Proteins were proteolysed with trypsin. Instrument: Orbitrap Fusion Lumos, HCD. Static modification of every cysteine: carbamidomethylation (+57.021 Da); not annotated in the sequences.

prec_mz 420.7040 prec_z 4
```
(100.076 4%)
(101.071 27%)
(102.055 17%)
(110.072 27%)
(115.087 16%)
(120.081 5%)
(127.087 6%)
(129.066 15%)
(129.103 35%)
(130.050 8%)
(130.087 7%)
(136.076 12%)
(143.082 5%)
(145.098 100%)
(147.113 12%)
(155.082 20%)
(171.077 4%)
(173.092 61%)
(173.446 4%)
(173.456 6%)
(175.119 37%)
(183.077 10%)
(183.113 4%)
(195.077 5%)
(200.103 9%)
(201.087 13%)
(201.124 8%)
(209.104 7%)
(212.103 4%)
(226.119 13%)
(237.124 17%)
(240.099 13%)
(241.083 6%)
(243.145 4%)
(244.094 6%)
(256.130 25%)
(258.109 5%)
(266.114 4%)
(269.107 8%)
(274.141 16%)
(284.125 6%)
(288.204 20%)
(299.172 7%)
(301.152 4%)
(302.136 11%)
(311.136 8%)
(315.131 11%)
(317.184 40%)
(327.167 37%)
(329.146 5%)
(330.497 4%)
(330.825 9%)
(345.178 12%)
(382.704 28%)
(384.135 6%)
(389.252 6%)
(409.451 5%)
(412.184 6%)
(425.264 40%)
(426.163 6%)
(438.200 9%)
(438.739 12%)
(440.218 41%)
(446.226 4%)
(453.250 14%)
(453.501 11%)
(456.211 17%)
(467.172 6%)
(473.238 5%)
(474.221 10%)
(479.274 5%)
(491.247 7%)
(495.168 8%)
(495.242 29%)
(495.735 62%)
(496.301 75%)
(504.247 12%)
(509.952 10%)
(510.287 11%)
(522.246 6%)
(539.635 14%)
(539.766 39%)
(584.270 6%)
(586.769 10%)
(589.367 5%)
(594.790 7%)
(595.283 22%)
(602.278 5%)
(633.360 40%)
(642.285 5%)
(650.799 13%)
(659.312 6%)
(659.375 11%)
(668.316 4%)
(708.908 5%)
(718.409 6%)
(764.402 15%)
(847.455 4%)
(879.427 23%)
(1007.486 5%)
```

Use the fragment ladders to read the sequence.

With m/z 420.7040 and charge 4+, the precursor has a neutral mass of 1678.787 Da.

y series, C-terminal end first, starting from the mass of water plus a proton (19.018):
y1 175.119: +156.101 = R
y2 288.204: +113.085 = L/I
y3 425.264: +137.060 = H
y4 496.301: +71.037 = A
y5 633.360: +137.059 = H
y6 764.402: +131.042 = M
y7 879.427: +115.025 = D
y8 1007.486: +128.059 = Q
Difference between MH+ and the last y ion: 672.31 = an open gap

b-ion series, N-terminus onward, starting at 1.007 (a proton):
b2 173.092: +172.085 = a gap consistent with A + T
b3 274.141: +101.049 = T
b4 345.178: +71.037 = A
b5 474.221: +129.043 = E
b6 602.278: +128.057 = Q

Given the precursor mass, the b ion at 602.278 and the y ion at 1007.486 break bonds that are 71.04 apart: A

So far the sequence reads [172.085 Da]TAEQAQDMHAHLR, with masses in place of the unread parts. L is written for L/I.

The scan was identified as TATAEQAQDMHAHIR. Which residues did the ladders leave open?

172.085 = TA (calculated 172.085)
Calculated mass 1678.785 Da; observed 1678.787 Da.

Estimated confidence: 99%
Fragment ions: 101.071 (imm. Q); 102.055 (imm. E); 110.072 (imm. H); 145.098 (a2); 155.082 (b2-H2O); 173.092 (b2); 175.119 (y1); 183.077 (int. AE-H2O); 200.103 (int. QA); 201.087 (int. AE); 209.104 (int. HA); 240.099 (int. EQ-H2O); 244.094 (int. QD); 256.130 (b3-H2O); 258.109 (int. EQ); 269.107 (int. MH); 274.141 (b3); 284.125 (int. TAE-H2O); 288.204 (y2); 302.136 (int. TAE); 311.136 (int. AEQ-H2O); 315.131 (int. AQD); 317.184 (y5²⁺); 327.167 (b4-H2O); 329.146 (int. AEQ); 345.178 (b4); 382.704 (y6²⁺); 384.135 (int. DMH); 425.264 (y3); 440.218 (y7²⁺); 446.226 (a5); 456.211 (b5-H2O); 474.221 (b5); 479.274 (y4-NH3); 495.242 (y8-H2O²⁺); 495.735 (y8-NH3²⁺); 496.301 (y4); 504.247 (y8²⁺); 539.766 (y9²⁺); 584.270 (b6-H2O); 594.790 (y10-H2O²⁺); 595.283 (y10-NH3²⁺); 602.278 (b6); 633.360 (y5); 659.312 (y11-H2O²⁺); 668.316 (y11²⁺); 764.402 (y6); 879.427 (y7); 1007.486 (y8)